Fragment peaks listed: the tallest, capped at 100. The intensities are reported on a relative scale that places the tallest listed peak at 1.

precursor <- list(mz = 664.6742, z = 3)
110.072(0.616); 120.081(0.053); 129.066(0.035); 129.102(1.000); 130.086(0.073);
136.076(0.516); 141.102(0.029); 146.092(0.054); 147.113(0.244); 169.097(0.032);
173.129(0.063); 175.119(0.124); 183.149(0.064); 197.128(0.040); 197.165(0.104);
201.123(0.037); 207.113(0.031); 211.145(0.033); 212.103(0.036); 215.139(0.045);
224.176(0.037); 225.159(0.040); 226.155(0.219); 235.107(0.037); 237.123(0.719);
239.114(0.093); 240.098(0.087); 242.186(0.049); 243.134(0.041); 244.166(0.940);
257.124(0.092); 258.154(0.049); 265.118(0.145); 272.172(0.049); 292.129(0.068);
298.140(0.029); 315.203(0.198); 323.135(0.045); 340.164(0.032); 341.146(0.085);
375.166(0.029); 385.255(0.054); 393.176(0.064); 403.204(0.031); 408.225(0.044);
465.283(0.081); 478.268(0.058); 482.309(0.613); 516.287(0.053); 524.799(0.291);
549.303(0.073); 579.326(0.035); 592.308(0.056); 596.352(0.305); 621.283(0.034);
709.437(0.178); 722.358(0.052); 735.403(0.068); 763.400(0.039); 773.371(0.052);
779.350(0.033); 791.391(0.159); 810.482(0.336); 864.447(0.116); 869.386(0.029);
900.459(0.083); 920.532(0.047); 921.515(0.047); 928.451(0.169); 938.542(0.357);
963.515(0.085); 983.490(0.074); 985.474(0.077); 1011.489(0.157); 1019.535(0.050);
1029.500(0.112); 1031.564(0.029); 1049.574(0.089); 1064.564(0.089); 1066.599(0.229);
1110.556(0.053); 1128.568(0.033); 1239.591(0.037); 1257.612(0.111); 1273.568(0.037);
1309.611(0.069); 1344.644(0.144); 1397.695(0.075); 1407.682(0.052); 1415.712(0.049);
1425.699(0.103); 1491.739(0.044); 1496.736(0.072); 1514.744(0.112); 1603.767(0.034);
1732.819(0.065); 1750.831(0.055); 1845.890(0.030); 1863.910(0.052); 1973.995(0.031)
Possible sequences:
#1 KLEEAGYHTVESVAYAPK (99%)
Modified residues: none
Calculated mass: 1991.0000 Da
Matched intensity: 55%
Backbone bonds with an ion: 13 of 17
Organism: Spodoptera frugiperda
Precursor neutral mass: 1991.001 Da
Residues whose order the peaks leave open: E3-Y7
Fragment matches: 110.072 [immonium H]; 129.066 [int AG]; 129.102 [y1-18]; 130.086 [y1-17]; 136.076 [immonium Y]; 141.102 [int AP-28]; 147.113 [y1]; 169.097 [int AP]; 173.129 [int TV-28]; 201.123 [int TV]; 207.113 [int AY-28]; 215.139 [int LE-28]; 224.176 [b2-18]; 225.159 [b2-17]; 226.155 [y2-18]; 235.107 [int AY]; 239.114 [int HT]; 242.186 [b2]; 243.134 [int LE]; 244.166 [y2]; 292.129 [int AGY]; 315.203 [y3]; 478.268 [y4]; 549.303 [y5]; 592.308 [y11-18(2+)]; 722.358 [b13(2+)]; 735.403 [y7]; 763.400 [a7]; 791.391 [b7]; 864.447 [y8]; 900.459 [a8]; 928.451 [b8]; 963.515 [y9]; 1011.489 [b9-18]; 1029.500 [b9]; 1064.564 [y10]; 1110.556 [b10-18]; 1128.568 [b10]; 1239.591 [b11-18]; 1257.612 [b11]; 1344.644 [b12]; 1425.699 [b13-18]; 1496.736 [b14-18]; 1514.744 [b14]; 1603.767 [y15-18]; 1732.819 [y16-18]; 1750.831 [y16]; 1845.890 [b17]; 1863.910 [y17]

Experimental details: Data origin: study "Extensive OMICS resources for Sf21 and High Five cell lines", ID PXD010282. Species in the dataset: Spodoptera frugiperda and Trichoplusia ni. Sample conditions: strain: Sf21; material: cells; extract: tryptic peptides, high pH reversed-phase prefractionated; method: MaxQuant Andromeda peak list, HCD FTMS. Proteins were subjected to digestion with trypsin. Peaks come from MaxQuant's processed lists, in which most multiply charged fragments are given as 1+.